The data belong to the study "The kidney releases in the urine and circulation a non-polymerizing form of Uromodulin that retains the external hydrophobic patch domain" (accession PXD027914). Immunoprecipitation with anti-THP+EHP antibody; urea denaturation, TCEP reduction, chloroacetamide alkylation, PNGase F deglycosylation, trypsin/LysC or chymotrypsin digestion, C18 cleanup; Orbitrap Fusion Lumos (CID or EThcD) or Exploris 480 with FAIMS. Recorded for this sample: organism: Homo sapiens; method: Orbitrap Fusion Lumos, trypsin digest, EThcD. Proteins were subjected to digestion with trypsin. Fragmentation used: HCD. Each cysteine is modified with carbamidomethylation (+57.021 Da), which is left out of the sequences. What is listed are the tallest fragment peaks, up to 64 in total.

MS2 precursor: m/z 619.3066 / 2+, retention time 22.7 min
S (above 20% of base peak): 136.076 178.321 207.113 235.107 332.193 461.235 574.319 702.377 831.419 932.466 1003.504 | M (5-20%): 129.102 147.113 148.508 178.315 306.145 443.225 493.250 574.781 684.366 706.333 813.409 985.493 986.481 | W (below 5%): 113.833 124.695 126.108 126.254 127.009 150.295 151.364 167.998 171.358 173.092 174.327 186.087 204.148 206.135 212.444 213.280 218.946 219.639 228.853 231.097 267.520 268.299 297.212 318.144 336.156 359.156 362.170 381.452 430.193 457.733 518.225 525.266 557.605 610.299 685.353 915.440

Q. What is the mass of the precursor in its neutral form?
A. Result 1236.599 Da; calc: (m/z − 1.00728) × 2.

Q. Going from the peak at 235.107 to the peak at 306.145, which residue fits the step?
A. The step is 71.038; alanine (A) has residue mass 71.037 and matches it.

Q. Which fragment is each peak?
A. y1 +K at 147.113; y3 +GQ at 332.193; y4 +E at 461.235; y5 +I at 574.319; y6 +Q at 702.377; y7 +E at 831.419; y8 +T at 932.466; y9 +A at 1003.504; b2 +AY at 235.107; b3 +A at 306.145; y1-H2O at 129.102; y4-H2O at 443.225; y6-H2O at 684.366; y6-NH3 at 685.353; y7-H2O at 813.409; y8-NH3 at 915.440; y8-H2O++ at 457.733; y9-H2O at 985.493; y9-NH3 at 986.481; y9-H2O++ at 493.250; y10-H2O++ at 574.781; b5-H2O at 518.225; a2 at 207.113; prec-H2O++ at 610.299; int(AT) at 173.092; int(GQ) at 186.087; int(TE) at 231.097; int(YAT-H2O) at 318.144; int(YAT) at 336.156; int(TEQ) at 359.156; int(ATEQ) at 430.193; Y immonium at 136.076

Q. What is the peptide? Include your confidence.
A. AYATEQIEGQK
P(correct): 0.99

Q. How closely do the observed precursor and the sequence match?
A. Error in ppm: 0.0 (calculated m/z 619.3066).

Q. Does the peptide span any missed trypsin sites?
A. Zero missed sites.

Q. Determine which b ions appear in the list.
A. b2 and b3.

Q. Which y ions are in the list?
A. y1, y3, y4, y5, y6, y7, y8 and y9.